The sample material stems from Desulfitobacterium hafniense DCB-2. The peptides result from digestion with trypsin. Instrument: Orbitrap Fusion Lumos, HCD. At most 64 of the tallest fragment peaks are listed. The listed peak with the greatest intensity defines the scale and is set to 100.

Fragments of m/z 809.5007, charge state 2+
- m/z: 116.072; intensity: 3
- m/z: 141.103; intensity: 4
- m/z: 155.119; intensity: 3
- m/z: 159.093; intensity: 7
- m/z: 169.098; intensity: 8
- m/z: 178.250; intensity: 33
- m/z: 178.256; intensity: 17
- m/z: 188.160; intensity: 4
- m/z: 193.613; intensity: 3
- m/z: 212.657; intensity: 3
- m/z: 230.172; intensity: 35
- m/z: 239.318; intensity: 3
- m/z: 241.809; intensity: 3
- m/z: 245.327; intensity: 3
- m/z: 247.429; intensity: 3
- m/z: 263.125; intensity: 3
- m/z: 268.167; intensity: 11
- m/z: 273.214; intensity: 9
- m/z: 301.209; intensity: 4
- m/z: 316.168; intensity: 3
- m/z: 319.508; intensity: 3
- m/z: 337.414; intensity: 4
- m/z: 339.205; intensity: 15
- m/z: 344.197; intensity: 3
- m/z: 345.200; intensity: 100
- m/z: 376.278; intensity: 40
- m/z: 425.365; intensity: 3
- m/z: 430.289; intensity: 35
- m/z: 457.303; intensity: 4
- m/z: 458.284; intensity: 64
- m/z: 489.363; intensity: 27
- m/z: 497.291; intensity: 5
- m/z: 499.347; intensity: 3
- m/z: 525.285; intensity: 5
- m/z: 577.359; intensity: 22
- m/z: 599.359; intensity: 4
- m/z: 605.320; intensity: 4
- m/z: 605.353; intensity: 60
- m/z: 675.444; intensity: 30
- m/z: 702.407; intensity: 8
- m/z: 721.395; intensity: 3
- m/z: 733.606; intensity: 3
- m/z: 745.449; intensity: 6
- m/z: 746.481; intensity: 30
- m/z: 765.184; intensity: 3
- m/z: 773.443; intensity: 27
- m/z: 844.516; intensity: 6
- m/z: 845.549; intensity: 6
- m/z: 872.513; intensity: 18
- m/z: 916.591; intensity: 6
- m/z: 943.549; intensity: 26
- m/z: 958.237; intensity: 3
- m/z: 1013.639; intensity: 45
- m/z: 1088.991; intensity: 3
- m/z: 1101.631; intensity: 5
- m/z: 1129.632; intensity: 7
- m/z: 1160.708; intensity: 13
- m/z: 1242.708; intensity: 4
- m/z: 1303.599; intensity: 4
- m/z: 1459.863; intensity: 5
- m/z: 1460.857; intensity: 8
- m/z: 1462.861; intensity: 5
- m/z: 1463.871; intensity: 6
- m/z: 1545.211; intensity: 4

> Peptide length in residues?
Number of residues: 10.

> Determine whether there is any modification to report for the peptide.
Yes, it has a TMT 6/10/11-plex tag on the N-terminus and a TMT 6/10/11-plex tag on K10.

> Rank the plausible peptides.
1) (tmt)-DIFPAVAWLK(tmt) (prob. 99%)

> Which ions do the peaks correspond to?
internal PA-CO (141.10); imm. W (159.09); internal PA (169.10); whole tag (230.17); internal PAV (268.17); internal FPA (316.17); internal PAVA (339.21); b_1 (345.20); y_1 (376.28); a_2 (430.29); b_2 (458.28); y_2 (489.36); internal PAVAW (525.29); a_3 (577.36); b_3 (605.35); y_3 (675.44); b_4 (702.41); a_5 (745.45); y_4 (746.48); b_5 (773.44); a_6 (844.52); y_5 (845.55); b_6 (872.51); y_6 (916.59); b_7 (943.55); y_7 (1013.64); a_8 (1101.63); b_8 (1129.63); y_8 (1160.71); b_9 (1242.71)

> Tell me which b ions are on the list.
b1, b2, b3, b4, b5, b6, b7, b8 and b9.

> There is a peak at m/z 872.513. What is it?
m/z 872.513, ion b_6, the first 6 residues (DIFPAV), charge 1+.

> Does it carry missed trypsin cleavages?
It has none.

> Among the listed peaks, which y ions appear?
y1, y2, y3, y4, y5, y6, y7 and y8.